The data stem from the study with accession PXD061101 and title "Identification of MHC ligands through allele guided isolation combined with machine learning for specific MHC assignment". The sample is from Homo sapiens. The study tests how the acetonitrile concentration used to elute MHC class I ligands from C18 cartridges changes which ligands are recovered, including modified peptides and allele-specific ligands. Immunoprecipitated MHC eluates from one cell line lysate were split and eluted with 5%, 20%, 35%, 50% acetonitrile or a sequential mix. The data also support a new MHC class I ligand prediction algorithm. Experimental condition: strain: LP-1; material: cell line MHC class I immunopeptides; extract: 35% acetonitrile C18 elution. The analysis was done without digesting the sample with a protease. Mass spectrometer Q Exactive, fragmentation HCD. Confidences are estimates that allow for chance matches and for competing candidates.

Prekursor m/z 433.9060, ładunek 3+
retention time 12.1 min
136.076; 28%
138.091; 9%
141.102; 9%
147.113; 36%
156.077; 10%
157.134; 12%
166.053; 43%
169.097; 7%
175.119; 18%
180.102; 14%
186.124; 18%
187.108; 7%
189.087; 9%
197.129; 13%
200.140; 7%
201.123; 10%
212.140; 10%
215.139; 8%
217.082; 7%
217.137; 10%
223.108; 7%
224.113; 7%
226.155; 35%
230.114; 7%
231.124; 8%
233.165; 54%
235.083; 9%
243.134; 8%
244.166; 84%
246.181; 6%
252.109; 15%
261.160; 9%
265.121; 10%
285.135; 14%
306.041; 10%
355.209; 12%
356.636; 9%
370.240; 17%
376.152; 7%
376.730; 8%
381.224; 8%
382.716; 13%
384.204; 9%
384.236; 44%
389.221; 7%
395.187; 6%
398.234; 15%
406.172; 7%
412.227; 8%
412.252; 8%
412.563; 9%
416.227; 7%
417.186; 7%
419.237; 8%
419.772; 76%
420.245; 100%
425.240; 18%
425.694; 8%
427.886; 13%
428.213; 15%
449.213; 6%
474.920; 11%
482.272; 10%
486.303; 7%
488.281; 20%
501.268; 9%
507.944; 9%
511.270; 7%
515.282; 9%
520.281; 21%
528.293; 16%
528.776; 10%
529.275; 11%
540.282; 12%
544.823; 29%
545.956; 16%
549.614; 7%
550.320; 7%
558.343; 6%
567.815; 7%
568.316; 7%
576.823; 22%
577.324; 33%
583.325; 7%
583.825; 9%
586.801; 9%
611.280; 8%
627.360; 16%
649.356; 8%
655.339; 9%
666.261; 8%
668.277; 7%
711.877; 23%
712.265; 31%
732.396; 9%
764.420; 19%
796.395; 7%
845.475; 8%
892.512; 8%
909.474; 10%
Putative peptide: FLM[Oxidation]KHVFHPK
Match confidence: high
Backbone bonds with an ion: 9 of 9
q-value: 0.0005
Protein match: DNA-dependent protein kinase catalytic subunit (PRKDC, P78527)
Neutral mass: 1298.696 Da
Stretches of unproven order: none
Peak identities: y1+ 147.11 | y2-H2O+ 226.16 | a2+ 233.17 | y2+ 244.17 | b2+ 261.16 | y3+ 381.22 | y6++ 382.72 | internal-HVF 384.20 | internal-LM[Oxidation]K 389.22 | y8-CH4SO++ 488.28 | y4-NH3+ 511.27 | y8++ 520.28 | y4+ 528.29 | b8++ 528.78 | b8++ 13C 529.28 | y9-CH4SO++ 544.82 | y9++ 576.82 | y5+ 627.36 | b5-H2O+ 655.34 | y6+ 764.42 | y7+ 892.51